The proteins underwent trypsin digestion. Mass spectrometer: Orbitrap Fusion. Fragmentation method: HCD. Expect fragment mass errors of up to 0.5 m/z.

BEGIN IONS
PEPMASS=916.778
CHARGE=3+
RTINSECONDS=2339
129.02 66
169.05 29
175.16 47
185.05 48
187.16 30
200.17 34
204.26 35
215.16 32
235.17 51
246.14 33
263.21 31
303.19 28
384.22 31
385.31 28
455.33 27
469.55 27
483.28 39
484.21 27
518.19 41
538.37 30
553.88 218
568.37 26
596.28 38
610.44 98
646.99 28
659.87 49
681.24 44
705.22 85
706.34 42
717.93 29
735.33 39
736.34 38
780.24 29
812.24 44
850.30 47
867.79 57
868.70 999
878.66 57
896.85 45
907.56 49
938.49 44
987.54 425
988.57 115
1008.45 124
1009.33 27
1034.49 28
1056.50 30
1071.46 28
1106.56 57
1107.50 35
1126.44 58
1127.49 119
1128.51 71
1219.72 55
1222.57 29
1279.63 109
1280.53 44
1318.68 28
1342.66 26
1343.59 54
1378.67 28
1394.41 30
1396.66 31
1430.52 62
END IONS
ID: LTHRLTDTPAIVSTDADEMSTQM(+15.99)AK - good
Modified residues: oxidation on M23
Formula: C113H190N32O43S2
Monoisotopic mass: 2747.3106 Da
Bonds covered: 9 of 24
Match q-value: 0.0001
Measured neutral mass: 2747.312 Da
Annotation:
m/z 187.16: a2
m/z 200.17: y2-H2O
m/z 215.16: b2
m/z 553.88: b10(2+)
m/z 610.44: b11(2+)
m/z 659.87: b12(2+)
m/z 938.49: b8
m/z 1034.49: b19(2+)
m/z 1056.50: y9
m/z 1106.56: b10
m/z 1107.50: b10+i
m/z 1127.49: y10
m/z 1219.72: b11
m/z 1343.59: y12
m/z 1430.52: y13